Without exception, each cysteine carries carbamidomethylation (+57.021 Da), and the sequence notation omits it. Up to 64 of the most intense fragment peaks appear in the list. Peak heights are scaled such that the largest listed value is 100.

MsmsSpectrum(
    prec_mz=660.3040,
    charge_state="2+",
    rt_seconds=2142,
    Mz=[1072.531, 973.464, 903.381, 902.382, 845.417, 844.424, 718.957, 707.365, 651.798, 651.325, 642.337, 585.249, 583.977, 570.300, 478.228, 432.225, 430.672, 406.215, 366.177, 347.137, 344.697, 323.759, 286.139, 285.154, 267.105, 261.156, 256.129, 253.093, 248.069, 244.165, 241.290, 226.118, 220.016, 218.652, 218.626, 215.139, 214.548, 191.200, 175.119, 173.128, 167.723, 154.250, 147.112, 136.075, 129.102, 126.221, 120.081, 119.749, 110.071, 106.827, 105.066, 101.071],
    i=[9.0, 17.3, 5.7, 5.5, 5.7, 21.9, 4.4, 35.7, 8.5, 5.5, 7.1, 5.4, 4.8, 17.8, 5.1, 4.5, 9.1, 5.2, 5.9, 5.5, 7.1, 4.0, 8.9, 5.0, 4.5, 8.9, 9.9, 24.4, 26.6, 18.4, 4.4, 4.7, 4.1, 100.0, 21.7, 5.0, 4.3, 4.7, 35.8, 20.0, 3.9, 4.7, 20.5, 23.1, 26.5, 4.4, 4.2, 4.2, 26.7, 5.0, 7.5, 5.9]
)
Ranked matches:
#1 SCVEHHTFFR	0.99
Mods: only the fixed ones
Chemical formula: C58H82N18O16S
Mass error: +4.4 ppm
Observed mass: 1318.593 Da
Peak annotations: 175.12 y1; 707.37 y5; 110.07 imm(H); 248.07 b2; 844.42 y6; 570.30 y4; 973.46 y7; 1072.53 y8; 651.80 prec-NH3++; 366.18 int VEH; 347.14 b3; 478.23 y7-H2O++; 120.08 imm(F)

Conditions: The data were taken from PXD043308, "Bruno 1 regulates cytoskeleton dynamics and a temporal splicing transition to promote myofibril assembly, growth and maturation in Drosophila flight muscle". Organism: Drosophila melanogaster. Experimental condition: material: flight muscle. Proteolysis: trypsin. The measurements used Q Exactive HF as the mass spectrometer and HCD for fragmentation.